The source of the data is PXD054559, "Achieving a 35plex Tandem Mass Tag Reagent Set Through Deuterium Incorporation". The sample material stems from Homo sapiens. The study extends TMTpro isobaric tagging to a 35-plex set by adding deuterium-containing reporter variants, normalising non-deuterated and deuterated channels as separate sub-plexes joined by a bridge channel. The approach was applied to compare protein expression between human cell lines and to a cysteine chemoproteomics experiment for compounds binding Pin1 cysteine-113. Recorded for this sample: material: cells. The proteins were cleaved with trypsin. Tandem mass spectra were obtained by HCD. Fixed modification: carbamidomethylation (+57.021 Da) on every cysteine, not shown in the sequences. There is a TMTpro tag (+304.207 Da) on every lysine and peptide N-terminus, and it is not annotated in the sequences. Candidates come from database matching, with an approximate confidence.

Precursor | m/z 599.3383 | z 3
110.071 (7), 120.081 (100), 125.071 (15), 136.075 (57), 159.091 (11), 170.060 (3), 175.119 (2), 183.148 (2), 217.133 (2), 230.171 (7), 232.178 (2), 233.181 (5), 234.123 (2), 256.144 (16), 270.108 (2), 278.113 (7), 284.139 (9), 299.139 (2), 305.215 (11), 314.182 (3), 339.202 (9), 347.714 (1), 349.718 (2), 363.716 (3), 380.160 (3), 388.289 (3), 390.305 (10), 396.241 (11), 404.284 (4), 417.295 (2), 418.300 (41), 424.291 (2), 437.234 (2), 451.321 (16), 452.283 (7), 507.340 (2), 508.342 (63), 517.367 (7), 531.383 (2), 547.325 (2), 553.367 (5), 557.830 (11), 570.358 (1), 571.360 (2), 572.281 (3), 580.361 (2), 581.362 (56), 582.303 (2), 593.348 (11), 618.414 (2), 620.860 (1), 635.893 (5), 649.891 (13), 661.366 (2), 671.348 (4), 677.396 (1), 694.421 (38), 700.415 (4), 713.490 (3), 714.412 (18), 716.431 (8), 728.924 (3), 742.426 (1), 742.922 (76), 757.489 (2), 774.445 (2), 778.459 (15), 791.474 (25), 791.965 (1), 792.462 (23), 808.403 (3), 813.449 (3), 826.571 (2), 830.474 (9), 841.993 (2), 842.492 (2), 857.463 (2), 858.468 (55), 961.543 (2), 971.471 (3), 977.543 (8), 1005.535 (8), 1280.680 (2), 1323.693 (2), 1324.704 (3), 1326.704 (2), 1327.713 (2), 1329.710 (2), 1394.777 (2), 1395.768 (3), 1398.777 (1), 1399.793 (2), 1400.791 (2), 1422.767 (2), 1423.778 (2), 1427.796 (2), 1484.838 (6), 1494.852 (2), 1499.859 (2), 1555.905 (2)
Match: LYYNFPWGK
Estimated probability: 99%
Explained intensity: 62% | Bond coverage: 7 of 8 | Source protein: DNA polymerase subunit gamma-2 (POLG2, Q9UHN1) | Species: Homo sapiens | Precursor neutral mass: 1794.993 Da | Order taken from the database: Y3-N4
Peak labels: 451.321 y1+, 508.342 y2+, 694.421 y3+, 347.714 y3++, 791.474 y4+, 396.241 y4++, 418.300 b1+, 581.362 b2+, 858.468 b4+, 1005.535 b5+, 677.396 y3-NH3+, 339.202 y3-NH3++, 774.445 y4-NH3+, 390.305 a1+, 553.367 a2+, 716.431 a3+, 830.474 a4+, 977.543 a5+, 256.144 int(PW-CO), 278.113 int(YN), 284.139 int(PW), 120.081 immonium F, 136.075 immonium Y, 159.091 immonium W, 305.215 tag ion